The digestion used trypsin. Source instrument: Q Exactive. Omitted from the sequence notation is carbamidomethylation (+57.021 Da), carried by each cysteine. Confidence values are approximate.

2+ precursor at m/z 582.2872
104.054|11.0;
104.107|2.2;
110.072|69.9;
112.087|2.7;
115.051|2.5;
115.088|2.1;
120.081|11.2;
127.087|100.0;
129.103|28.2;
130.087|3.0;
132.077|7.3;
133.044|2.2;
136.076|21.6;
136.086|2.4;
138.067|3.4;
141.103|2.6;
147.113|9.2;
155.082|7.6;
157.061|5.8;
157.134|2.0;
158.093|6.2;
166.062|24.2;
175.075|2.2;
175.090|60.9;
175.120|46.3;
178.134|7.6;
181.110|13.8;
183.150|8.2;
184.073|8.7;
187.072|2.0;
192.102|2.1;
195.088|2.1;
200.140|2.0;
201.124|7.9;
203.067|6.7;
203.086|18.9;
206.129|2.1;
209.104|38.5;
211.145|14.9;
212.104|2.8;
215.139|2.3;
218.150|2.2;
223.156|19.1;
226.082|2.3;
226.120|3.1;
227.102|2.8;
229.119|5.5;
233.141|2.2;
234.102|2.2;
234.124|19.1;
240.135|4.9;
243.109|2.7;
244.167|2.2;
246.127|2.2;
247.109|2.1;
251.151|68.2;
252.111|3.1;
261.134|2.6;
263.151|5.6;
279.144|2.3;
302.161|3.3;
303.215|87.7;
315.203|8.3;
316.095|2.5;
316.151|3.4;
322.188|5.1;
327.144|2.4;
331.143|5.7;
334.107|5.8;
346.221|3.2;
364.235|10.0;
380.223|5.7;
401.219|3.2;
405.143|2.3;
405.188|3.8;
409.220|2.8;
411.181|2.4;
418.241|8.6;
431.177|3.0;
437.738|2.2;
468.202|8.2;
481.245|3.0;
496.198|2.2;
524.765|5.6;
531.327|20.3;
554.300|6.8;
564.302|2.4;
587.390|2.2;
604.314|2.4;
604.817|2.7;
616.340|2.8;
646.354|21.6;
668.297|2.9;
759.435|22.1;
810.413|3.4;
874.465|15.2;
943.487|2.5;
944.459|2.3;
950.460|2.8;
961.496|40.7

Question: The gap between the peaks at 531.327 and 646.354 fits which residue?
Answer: The spacing of 115.027 matches aspartate (D), whose residue mass is 115.027.

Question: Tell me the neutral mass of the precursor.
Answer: 1162.560 Da; that is (m/z − 1.00728) times 2.

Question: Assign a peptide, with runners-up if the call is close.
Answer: AMSDLDIDKR
Reliability: 99%

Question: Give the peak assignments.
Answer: immonium M = 104.054; immonium R-NH3 = 112.087; y1-NH3 = 158.093; a2 = 175.090; y1 = 175.120; b2 = 203.086; y2 = 303.215; internal-MSD-H2O = 316.095; internal-SDL = 316.151; internal-MSD = 334.107; y6^2+ = 380.223; y3-NH3 = 401.219; b4 = 405.143; y3 = 418.241; internal-SDLD = 431.177; y7^2+ = 437.738; y8^2+ = 481.245; y4 = 531.327; y5 = 646.354; y6 = 759.435; y7 = 874.465; y8-H2O = 943.487; y8-NH3 = 944.459; y8 = 961.496

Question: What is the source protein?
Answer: Cystathionine beta-lyase (NCU00522, Q7SCL5), residues 378 to 387.

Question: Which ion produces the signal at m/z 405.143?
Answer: Ion b4 is the peak at m/z 405.143: the first 4 residues (AMSD), charge 1+.